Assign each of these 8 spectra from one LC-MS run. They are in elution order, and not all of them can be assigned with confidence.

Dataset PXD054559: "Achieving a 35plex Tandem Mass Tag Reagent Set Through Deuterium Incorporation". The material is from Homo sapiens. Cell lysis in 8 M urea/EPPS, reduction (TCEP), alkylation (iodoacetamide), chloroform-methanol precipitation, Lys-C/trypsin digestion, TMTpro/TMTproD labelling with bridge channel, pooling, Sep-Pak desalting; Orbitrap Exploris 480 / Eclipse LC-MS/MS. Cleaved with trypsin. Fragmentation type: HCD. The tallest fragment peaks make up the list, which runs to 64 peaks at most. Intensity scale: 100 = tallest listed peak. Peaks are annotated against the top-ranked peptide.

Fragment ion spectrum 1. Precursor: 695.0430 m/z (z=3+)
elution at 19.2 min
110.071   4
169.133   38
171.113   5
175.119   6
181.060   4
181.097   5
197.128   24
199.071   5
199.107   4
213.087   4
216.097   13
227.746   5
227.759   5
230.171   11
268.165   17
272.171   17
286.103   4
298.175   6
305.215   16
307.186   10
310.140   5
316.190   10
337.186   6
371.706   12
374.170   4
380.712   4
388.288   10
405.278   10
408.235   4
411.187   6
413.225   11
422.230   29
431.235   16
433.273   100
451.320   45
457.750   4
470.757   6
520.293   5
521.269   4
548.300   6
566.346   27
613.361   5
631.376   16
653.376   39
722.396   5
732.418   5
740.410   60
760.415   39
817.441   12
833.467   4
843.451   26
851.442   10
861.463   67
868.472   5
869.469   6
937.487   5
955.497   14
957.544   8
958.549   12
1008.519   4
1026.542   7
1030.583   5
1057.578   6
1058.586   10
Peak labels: {"y1 +K(+304.21)": 451.320, "y2 +D": 566.346, "y3 +S": 653.376, "y4 +S": 740.410, "y5 +Q": 868.472, "y6 +S": 955.497, "y7 +A": 1026.542, "b1 +(+304.21)-Q": 433.273, "b3 +PT": 631.376, "b4 +E": 760.415, "b5 +T": 861.463, "b7 +PV": 1057.578, "y4-H2O": 722.396, "y5-NH3": 851.442, "y6-H2O": 937.487, "y7-H2O": 1008.519, "b3-H2O": 613.361, "b5-H2O": 843.451, "a1": 405.278, "a4": 732.418, "a5": 833.467, "internal PV-CO": 169.133, "internal VA": 171.113, "internal PT-H2O": 181.097, "internal PV": 197.128, "internal PT": 199.107, "internal SQ": 216.097, "internal PVA": 268.165, "internal TPV": 298.175, "internal ASQS": 374.170, "tag ion": 305.215}
Proposed sequence: (+304.21)-QPTETPVASQSSDK(+304.21), probability 99%
Modified residues: a TMTpro tag on the N-terminus and a TMTpro tag on K14; Intensity explained: 70%; Backbone bonds with an ion: 11 of 13; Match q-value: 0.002

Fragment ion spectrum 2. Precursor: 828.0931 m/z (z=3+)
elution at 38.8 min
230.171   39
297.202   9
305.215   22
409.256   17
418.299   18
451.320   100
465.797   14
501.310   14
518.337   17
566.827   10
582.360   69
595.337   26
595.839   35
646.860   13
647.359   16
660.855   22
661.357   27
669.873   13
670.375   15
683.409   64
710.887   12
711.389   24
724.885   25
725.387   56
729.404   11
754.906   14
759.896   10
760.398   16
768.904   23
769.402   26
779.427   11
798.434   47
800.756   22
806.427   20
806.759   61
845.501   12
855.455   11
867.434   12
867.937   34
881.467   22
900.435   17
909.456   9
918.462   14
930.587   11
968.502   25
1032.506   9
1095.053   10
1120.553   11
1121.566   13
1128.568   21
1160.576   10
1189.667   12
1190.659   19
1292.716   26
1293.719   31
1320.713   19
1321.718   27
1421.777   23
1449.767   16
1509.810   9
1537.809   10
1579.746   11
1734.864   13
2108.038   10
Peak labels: {"y1 +K(+304.21)": 451.320, "y2 +M": 582.360, "y3 +T": 683.409, "y4 +D": 798.434, "y6 +SM(+15.99)": 1032.506, "y7 +Q": 1160.576, "y13": 1734.864, "y13++": 867.937, "b2 +(+304.21)-GR": 518.337, "b5 +PMV": 845.501, "b8++ +ISS": 566.827, "b9 +G": 1189.667, "b9++": 595.337, "b10 +M": 1320.713, "b10++": 660.855, "b11++ +Q": 724.885, "y5-CH4SO": 881.467, "y6-CH4SO": 968.502, "b2-NH3": 501.310, "b4-NH3": 729.404, "b12-NH3++": 759.896, "a10": 1292.716, "tag ion": 305.215, "b9++ 13C": 595.839, "b10++ 13C": 661.357, "b11++ 13C": 725.387, "b12-NH3++ 13C": 760.398, "a10 13C": 1293.719, "b10 13C": 1321.718}
Proposed sequence: (+304.21)-GRPMVISSGMQSM(+15.99)DTMK(+304.21) picked at isotope +2, probability 98%
Modified residues: a TMTpro tag on the N-terminus, oxidation on M13 and a TMTpro tag on K17; Intensity explained: 58%; Backbone bonds with an ion: 11 of 16; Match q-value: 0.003

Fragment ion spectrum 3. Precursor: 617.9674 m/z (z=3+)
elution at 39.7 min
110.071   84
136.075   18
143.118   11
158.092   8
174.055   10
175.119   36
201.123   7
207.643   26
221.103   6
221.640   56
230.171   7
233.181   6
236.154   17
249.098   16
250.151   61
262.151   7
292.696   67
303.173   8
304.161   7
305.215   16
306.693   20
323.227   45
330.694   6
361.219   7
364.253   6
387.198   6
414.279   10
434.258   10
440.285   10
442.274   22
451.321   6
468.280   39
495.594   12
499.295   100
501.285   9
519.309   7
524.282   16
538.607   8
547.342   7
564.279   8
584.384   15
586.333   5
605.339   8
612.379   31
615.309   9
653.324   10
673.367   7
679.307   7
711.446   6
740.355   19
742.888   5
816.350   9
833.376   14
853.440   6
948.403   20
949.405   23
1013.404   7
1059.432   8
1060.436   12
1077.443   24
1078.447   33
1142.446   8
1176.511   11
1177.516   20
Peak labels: {"y1 +R": 175.119, "y2 +E": 304.161, "y4 +LM(+15.99)": 564.279, "y5 +D": 679.307, "b1 +(+304.21)-H": 442.274, "b1++": 221.640, "b2 +G": 499.295, "b2++": 250.151, "b3 +I": 612.379, "b3++": 306.693, "b4 +V": 711.446, "y1-NH3": 158.092, "y3-CH4SO": 387.198, "y5-CH4SO": 615.309, "y6-CH4SO": 833.376, "y7-CH4SO": 948.403, "y8-CH4SO": 1077.443, "y9-CH4SO": 1176.511, "a1": 414.279, "a3": 584.384, "H immonium": 110.071, "tag ion": 305.215, "y7-CH4SO 13C": 949.405}
Proposed sequence: (+304.21)-HGIVEDW(+31.99)DLM(+15.99)ER, probability 85%
Modified residues: a TMTpro tag on the N-terminus, dioxidation on W7 and oxidation on M10; Intensity explained: 52%; Backbone bonds with an ion: 8 of 11; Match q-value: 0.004

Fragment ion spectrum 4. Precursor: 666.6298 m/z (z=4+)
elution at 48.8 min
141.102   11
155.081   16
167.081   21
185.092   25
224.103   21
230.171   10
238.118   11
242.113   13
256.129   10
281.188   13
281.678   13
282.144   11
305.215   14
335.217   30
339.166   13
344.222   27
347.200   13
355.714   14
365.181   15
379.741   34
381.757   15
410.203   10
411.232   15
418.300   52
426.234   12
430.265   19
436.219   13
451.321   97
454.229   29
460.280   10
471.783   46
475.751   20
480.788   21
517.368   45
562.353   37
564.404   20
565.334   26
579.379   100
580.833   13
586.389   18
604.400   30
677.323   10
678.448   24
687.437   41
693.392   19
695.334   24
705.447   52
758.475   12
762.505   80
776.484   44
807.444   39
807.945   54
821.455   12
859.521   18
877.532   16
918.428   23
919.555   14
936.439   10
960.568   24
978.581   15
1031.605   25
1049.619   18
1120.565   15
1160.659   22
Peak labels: {"y1 +K(+304.21)": 451.321, "y2 +Q": 579.379, "y3 +V": 678.448, "y6 +PGS": 919.555, "y6++": 460.280, "y9 +PSG": 1160.659, "y9++": 580.833, "y14++": 807.444, "b1 +(+304.21)-L": 418.300, "b2 +V": 517.368, "b3 +S": 604.400, "b4 +T": 705.447, "b5 +A": 776.484, "b6 +T": 877.532, "b7 +T": 978.581, "b8 +A": 1049.619, "y2-NH3": 562.353, "y2-NH3++": 281.678, "b3-H2O": 586.389, "b4-H2O": 687.437, "b5-H2O": 758.475, "b6-H2O": 859.521, "b7-H2O": 960.568, "b8-H2O": 1031.605, "internal GP": 155.081, "internal PS-H2O": 167.081, "internal PS": 185.092, "internal PSG-H2O": 224.103, "internal APS-H2O": 238.118, "internal PSG": 242.113, "internal APS": 256.129, "internal PPS": 282.144, "internal PSGP": 339.166, "internal PPSTA": 454.229, "tag ion": 305.215, "y14++ 13C": 807.945}
Proposed sequence: (+304.21)-LVSTATTAPPSTAPSGPGSVQK(+304.21) picked at isotope +1, probability 99%
Modified residues: a TMTpro tag on the N-terminus and a TMTpro tag on K22; Intensity explained: 64%; Backbone bonds with an ion: 13 of 21; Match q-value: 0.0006

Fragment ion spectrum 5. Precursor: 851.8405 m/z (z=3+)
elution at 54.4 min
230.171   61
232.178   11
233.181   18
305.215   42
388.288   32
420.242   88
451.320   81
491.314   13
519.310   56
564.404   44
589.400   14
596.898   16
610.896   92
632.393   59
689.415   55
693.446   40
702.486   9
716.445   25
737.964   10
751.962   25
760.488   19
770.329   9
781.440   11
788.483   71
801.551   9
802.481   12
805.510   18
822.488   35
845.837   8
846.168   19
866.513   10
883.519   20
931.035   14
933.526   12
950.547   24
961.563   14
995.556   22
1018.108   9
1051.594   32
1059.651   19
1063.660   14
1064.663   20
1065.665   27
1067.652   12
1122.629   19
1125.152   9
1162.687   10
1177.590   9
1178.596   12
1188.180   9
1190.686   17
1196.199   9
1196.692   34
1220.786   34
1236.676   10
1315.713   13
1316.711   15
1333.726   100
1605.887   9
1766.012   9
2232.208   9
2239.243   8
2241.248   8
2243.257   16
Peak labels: {"y1 +K(+304.21)": 451.320, "y2 +L": 564.404, "y3 +E": 693.446, "y4 +E": 822.488, "y5 +Q": 950.547, "y6 +T": 1051.594, "y7 +A": 1122.629, "y8 +N": 1236.676, "y9 +P": 1333.726, "y10++ +K(+304.21)": 883.519, "y12++ +GV": 961.563, "y13++ +L": 1018.108, "b1 +(+304.21)-D": 420.242, "b2 +V": 519.310, "b3 +L": 632.393, "b4 +G": 689.415, "b5 +V": 788.483, "b6 +K(+304.21)": 1220.786, "b6++": 610.896, "b8++ +PN": 716.445, "b9++ +A": 751.962, "b10++ +T": 802.481, "b11++ +Q": 866.513, "b12++ +E": 931.035, "b13++ +E": 995.556, "y5-NH3": 933.526, "y9-H2O": 1315.713, "y9-NH3": 1316.711, "a2": 491.314, "a5": 760.488, "parent-H2O+++": 845.837, "parent-NH3+++": 846.168, "internal GVK(+304.21)": 589.400, "internal LGVK(+304.21)": 702.486, "tag ion": 305.215}
Proposed sequence: (+304.21)-DVLGVK(+304.21)PNATQEELK(+304.21), probability 99%
Modified residues: a TMTpro tag on the N-terminus, a TMTpro tag on K6 and a TMTpro tag on K15; Intensity explained: 72%; Backbone bonds with an ion: 14 of 14; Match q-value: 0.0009

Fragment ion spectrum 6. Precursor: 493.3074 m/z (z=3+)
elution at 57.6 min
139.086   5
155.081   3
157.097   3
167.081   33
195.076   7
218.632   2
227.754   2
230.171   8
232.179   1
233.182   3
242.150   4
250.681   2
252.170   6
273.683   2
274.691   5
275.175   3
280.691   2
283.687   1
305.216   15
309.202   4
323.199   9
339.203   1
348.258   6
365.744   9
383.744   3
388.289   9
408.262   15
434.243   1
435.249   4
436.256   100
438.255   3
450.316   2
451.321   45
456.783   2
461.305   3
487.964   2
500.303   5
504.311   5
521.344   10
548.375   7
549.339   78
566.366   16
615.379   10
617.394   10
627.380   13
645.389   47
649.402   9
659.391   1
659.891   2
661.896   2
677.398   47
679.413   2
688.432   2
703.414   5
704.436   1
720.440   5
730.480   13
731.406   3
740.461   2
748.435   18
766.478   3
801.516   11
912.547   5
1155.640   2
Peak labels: {"y1 +K(+304.21)": 451.321, "y2 +P": 548.375, "y2++": 274.691, "y3 +S(-18.01)": 617.394, "y3++": 309.202, "y4 +I": 730.480, "y4++": 365.744, "y5 +A": 801.516, "b1 +(+304.21)-M": 436.256, "b2 +L": 549.339, "b3 +Q": 677.398, "b4 +A": 748.435, "y6-NH3++": 456.783, "b3-H2O": 659.391, "b4-NH3": 731.406, "a1": 408.262, "a2": 521.344, "a3": 649.402, "a4": 720.440, "internal S(-18.01)P-CO": 139.086, "internal S(-18.01)P": 167.081, "internal LQ": 242.150, "tag ion": 305.216}
Proposed sequence: (+304.21)-MLQAIS(-18.01)PK(+304.21), probability 45% or (+304.21)-MLQALS(-18.01)PK(+304.21), probability 45%

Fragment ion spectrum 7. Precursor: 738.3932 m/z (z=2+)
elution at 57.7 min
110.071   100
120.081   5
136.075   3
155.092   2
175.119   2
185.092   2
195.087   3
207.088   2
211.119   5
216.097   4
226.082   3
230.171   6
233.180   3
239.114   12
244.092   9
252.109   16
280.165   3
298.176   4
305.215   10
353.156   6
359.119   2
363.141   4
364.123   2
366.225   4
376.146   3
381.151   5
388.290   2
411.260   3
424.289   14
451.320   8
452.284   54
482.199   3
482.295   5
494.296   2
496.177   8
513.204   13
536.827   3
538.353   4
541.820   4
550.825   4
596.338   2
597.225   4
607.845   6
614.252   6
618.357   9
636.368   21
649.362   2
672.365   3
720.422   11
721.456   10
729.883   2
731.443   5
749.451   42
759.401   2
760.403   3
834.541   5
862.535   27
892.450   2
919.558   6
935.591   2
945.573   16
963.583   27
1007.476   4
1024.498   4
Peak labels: {"y3 +NEN": 376.146, "y4 +H": 513.204, "y5 +T": 614.252, "y9": 1024.498, "b1 +(+304.21)-F": 452.284, "b3 +PS": 636.368, "b4 +L": 749.451, "b5 +L": 862.535, "b6 +T": 963.583, "b7++ +H": 550.825, "b8++ +N": 607.845, "b9++ +E": 672.365, "y2-H2O": 244.092, "y3-NH3": 359.119, "y4-NH3": 496.177, "y5-NH3": 597.225, "y9-NH3": 1007.476, "b3-H2O": 618.357, "b4-H2O": 731.443, "b6-H2O": 945.573, "b7-H2O++": 541.820, "a1": 424.289, "a4": 721.456, "a5": 834.541, "a6": 935.591, "parent-NH3++": 729.883, "internal PS": 185.092, "internal TH-CO": 211.119, "internal TH": 239.114, "internal HN": 252.109, "internal PSL-H2O": 280.165, "internal PSL": 298.176, "internal THN": 353.156, "internal HNE-H2O": 363.141, "internal HNE": 381.151, "internal PSLL": 411.260, "internal THNE": 482.199, "internal PSLLTH": 649.362, "H immonium": 110.071, "F immonium": 120.081, "tag ion": 305.215}
Proposed sequence: (+304.21)-FPSLLTHNEN, probability 99%
Modified residues: a TMTpro tag on the N-terminus; Intensity explained: 85%; Backbone bonds with an ion: 8 of 9; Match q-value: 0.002

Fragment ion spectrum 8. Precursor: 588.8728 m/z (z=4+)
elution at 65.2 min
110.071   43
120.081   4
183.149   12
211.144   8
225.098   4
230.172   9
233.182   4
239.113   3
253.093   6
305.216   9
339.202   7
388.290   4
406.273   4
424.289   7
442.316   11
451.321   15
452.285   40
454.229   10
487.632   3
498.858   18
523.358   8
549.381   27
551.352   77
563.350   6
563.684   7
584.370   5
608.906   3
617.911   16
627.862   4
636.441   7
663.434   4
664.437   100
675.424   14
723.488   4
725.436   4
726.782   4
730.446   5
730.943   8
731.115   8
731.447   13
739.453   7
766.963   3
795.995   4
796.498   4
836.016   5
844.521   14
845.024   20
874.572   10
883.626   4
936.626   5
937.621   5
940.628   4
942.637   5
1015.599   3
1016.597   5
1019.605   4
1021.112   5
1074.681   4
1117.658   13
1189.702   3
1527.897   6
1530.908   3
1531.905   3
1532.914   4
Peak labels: {"y1 +K(+304.21)": 451.321, "y2 +K(+304.21)": 883.626, "y2++": 442.316, "y3++ +I": 498.858, "y4++ +T": 549.381, "y5++ +H": 617.911, "y6++ +D": 675.424, "y7++ +Q": 739.453, "y8++ +L": 795.995, "y9++ +P": 844.521, "y9+++": 563.350, "b1 +(+304.21)-F": 452.285, "b2 +V": 551.352, "b3 +L": 664.437, "b5 +PL": 874.572, "b7 +QD": 1117.658, "b8++ +H": 627.862, "y5-H2O++": 608.906, "y7-H2O++": 730.446, "y7-NH3++": 730.943, "y9-NH3++": 836.016, "a1": 424.289, "a2": 523.358, "a3": 636.441, "parent-NH3++++": 584.370, "internal LP-CO": 183.149, "internal LP": 211.144, "internal DH-CO": 225.098, "internal HT": 239.113, "internal DH": 253.093, "internal PLQ": 339.202, "internal PLQD": 454.229, "H immonium": 110.071, "F immonium": 120.081, "tag ion": 305.216, "y9+++ 13C": 563.684, "y7-NH3++ 13C": 731.447, "y8++ 13C": 796.498, "y9++ 13C": 845.024}
Proposed sequence: (+304.21)-FVLPLQDHTIK(+304.21)K(+304.21) picked at isotope +1, probability 99%
Modified residues: a TMTpro tag on the N-terminus, a TMTpro tag on K11 and a TMTpro tag on K12; Intensity explained: 84%; Backbone bonds with an ion: 11 of 11; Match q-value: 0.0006